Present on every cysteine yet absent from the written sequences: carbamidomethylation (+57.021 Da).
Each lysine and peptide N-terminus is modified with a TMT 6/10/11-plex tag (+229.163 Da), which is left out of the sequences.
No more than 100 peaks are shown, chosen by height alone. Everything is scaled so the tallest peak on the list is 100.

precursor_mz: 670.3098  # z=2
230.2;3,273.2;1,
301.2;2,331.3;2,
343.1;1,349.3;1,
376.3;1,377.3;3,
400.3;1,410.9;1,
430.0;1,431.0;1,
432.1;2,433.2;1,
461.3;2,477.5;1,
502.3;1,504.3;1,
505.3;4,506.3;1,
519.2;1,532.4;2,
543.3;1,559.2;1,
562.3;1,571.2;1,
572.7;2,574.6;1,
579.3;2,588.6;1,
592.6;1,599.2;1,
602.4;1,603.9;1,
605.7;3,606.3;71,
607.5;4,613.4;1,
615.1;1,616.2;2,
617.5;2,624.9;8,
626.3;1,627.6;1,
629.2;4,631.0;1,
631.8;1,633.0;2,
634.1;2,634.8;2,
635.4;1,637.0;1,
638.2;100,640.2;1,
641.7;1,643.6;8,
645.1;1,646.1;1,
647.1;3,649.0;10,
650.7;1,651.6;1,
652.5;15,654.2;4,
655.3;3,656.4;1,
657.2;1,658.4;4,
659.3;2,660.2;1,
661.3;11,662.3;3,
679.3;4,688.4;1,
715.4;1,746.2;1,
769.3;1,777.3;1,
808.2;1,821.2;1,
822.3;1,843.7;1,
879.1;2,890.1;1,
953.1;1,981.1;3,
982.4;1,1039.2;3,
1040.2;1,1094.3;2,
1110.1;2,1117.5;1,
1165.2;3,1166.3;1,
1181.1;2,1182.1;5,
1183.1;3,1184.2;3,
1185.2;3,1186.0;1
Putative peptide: ACAECCLAR
Reliability: probable
Mods: only the fixed ones
Formula: C49[13C]4H91N16[15N]O17S3
Precursor error: +0.4 ppm
Intensity explained: 4%
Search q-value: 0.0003
Explained peaks: 1039.2 is y8 | 1165.2 is b8 | 981.1 is b6 | 1094.3 is b7 | 1166.3 is b8 M+1 | 1040.2 is y8 M+1

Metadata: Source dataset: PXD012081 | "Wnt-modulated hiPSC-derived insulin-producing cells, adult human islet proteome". The sample comes from Homo sapiens. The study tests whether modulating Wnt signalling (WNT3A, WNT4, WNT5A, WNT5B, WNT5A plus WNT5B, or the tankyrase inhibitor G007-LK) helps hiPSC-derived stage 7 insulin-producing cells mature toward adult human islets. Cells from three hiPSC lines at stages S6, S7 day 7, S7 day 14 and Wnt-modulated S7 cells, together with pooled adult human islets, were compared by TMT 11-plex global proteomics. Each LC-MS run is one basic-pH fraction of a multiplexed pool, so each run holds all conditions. The sample: run type: fraction series; material: hiPSC-derived pancreatic endocrine cells and adult pancreatic islets (mixed in TMT pool); extract: basic pH reversed-phase peptide fraction. The sample was digested using trypsin. The mass spectrometer used was Orbitrap Fusion, with CID as the fragmentation method. Fragment tolerance: 0.5 m/z.